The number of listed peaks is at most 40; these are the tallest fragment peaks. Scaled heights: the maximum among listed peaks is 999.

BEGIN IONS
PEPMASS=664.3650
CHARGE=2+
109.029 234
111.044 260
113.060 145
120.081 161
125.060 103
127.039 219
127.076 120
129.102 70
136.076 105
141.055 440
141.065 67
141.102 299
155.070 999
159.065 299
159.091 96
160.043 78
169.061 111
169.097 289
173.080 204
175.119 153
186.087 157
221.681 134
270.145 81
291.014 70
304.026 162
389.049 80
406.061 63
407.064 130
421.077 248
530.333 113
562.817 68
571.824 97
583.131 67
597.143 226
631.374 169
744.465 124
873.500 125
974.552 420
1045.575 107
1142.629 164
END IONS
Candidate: ANPATEITELLR
Chance of being right: 0.99
Mods: none
Molecular formula: C57H98N16O20
Calculated monoisotopic mass: 1326.7143 Da
Error: +0.8 ppm
Measured neutral mass: 1326.715 Da
Order taken from the database: A1-N2, E9-L11
Ion assignments: 974.55 = y8; 631.37 = y5; 1142.63 = y10; 186.09 = b2; 175.12 = y1; 873.50 = y7; 744.47 = y6; 530.33 = y4; 169.06 = b2-NH3; 1045.58 = y9; 571.82 = y10(2+); 270.15 = PAT internal; 562.82 = y10-H2O(2+)

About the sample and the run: Proteins were subjected to digestion with trypsin. Recorded on Orbitrap Fusion. The software merged each recognised isotope cluster into one peak at charge 1.